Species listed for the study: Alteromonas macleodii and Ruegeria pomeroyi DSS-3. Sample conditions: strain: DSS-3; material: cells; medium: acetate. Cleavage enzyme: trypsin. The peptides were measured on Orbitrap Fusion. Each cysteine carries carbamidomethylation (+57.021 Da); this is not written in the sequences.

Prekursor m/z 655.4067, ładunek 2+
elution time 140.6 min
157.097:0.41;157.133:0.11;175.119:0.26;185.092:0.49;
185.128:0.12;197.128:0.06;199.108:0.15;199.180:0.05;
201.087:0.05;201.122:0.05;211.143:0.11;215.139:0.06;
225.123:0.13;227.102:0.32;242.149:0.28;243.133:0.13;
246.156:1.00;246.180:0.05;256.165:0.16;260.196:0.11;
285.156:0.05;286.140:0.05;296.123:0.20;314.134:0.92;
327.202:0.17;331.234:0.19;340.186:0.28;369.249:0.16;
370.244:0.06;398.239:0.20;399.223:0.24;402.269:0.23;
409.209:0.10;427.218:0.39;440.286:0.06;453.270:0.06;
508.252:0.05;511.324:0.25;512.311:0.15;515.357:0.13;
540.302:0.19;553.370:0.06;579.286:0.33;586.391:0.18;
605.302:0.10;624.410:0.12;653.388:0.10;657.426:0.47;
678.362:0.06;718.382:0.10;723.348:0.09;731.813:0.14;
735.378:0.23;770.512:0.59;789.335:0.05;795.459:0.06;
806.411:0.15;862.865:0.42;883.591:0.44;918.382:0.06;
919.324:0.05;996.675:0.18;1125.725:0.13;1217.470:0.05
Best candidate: SPELLIAALAALK (confidence 0.99)
Precursor error: -2.2 ppm | Bond coverage: 10 of 12 | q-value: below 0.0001 | Protein match: Non-ribosomal peptide synthetase (SPO0847, Q5LV55) | Protein positions: 597-609 | Observed mass: 1308.799 Da | Order not fixed by the main ion series: S1-P2, L12-K13
Peaks accounted for:
ion	m/z
y2	260.20
y3	331.23
y4	402.27
y5	515.36
y6	586.39
y7	657.43
y8	770.51
y9	883.59
y10	996.68
y11	1125.73
b2	185.09
b3	314.13
b4	427.22
b5	540.30
b6	653.39
b8	795.46
b3-H2O	296.12
b4-H2O	409.21
a2	157.10
a3	286.14
a4	399.22
int. IA-CO	157.13
int. IA	185.13
int. PE-CO	199.11
int. EL-CO	215.14
int. EL-H2O	225.12
int. PE	227.10
int. EL	243.13
int. IAA	256.17
int. AALA	327.20
int. PEL	340.19
int. LIAA	369.25
int. PELL	453.27